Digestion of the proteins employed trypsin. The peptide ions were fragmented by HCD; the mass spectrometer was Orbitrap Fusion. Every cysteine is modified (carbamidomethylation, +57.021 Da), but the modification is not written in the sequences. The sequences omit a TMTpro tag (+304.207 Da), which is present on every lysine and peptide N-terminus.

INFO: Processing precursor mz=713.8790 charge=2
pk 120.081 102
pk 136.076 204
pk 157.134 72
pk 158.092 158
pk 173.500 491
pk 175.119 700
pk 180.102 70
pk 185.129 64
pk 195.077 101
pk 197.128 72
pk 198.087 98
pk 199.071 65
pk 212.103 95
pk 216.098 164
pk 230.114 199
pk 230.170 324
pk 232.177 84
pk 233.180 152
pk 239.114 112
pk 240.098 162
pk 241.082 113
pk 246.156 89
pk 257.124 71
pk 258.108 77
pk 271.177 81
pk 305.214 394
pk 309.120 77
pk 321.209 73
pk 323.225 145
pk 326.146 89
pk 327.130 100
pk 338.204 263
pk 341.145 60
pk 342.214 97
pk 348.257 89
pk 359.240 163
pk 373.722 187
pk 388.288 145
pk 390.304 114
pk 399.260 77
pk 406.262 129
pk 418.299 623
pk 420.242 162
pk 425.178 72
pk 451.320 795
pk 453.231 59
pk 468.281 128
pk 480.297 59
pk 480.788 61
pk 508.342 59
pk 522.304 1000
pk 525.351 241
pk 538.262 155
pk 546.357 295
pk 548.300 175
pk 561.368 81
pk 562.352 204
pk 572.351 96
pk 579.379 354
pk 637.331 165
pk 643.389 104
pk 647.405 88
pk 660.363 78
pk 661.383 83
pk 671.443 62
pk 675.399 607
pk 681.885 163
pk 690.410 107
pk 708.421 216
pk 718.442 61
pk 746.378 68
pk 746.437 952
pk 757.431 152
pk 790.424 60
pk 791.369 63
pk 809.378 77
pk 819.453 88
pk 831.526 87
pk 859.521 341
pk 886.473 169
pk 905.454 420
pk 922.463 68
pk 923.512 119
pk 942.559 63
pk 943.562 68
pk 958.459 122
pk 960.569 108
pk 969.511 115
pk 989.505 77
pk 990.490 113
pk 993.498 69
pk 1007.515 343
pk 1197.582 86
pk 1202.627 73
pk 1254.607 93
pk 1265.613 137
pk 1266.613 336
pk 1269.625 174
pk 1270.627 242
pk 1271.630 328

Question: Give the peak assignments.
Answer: 136.076 -> Imm-Y, 158.092 -> y1-NH3, 175.119 -> y1, 271.177 -> y2-NH3, 305.214 -> tag ion, 342.214 -> y3-NH3, 359.240 -> y3, 420.242 -> b1, 522.304 -> y4, 548.300 -> b2, 637.331 -> y5, 661.383 -> b3, 790.424 -> b4, 905.454 -> b5, 989.505 -> y8-H2O, 990.490 -> y8-NH3, 1007.515 -> y8

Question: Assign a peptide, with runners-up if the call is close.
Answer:
* DQIEDYALR (99%)
Likely also present: IQEALTQQSQEQK [z=3] - 451.320 -> y1, 546.357 -> b2, 579.379 -> y2, 675.399 -> b3, 708.421 -> y3, 746.437 -> b4, 859.521 -> b5, 923.512 -> y5, 960.569 -> b6